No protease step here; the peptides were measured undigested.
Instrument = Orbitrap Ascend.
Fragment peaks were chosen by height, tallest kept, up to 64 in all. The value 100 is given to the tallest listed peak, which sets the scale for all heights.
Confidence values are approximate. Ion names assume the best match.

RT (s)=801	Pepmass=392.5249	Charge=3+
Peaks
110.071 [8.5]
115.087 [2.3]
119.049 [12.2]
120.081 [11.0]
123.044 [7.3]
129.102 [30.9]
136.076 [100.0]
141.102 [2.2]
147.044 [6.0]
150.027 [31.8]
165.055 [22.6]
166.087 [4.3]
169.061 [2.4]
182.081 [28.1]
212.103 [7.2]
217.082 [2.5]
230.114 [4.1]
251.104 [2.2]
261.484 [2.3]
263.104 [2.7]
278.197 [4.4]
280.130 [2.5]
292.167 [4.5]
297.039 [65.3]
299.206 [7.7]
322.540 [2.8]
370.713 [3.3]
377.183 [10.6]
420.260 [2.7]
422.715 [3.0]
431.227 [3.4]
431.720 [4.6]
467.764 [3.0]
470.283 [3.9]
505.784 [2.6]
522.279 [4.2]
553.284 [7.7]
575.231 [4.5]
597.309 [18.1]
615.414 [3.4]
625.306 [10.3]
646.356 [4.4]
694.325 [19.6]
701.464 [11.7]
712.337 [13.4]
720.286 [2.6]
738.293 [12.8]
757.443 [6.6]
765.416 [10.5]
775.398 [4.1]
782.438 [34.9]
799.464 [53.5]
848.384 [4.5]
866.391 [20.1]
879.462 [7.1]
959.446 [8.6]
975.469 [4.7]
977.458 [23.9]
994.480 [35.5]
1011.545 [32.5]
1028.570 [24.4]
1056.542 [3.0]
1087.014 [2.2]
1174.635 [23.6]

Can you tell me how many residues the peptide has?
The peptide has 9 residues.

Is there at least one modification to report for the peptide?
No reportable modification.

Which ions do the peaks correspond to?
136.076 -> Imm-Y, 994.480 -> b8, 129.102 -> b2^2+, 182.081 -> y1, 977.458 -> b8-NH3, 738.293 -> y6-H2O, 879.462 -> b7, 431.720 -> b7-NH3^2+, 646.356 -> b5-NH3, 775.398 -> b6-NH3, 431.227 -> b7-H2O^2+, 420.260 -> b3

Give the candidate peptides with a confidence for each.
KKYKDESDY (prob. 0.95)

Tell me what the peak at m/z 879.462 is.
At m/z 879.462 the ion is b7, which denotes the first 7 residues (KKYKDES), charge 1+.

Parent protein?
Protein SPT2 homolog (SPTY2D1, Q68D10), residues 628 to 636.

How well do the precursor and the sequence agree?
Theoretical m/z 392.5241; mass error +1.9 ppm.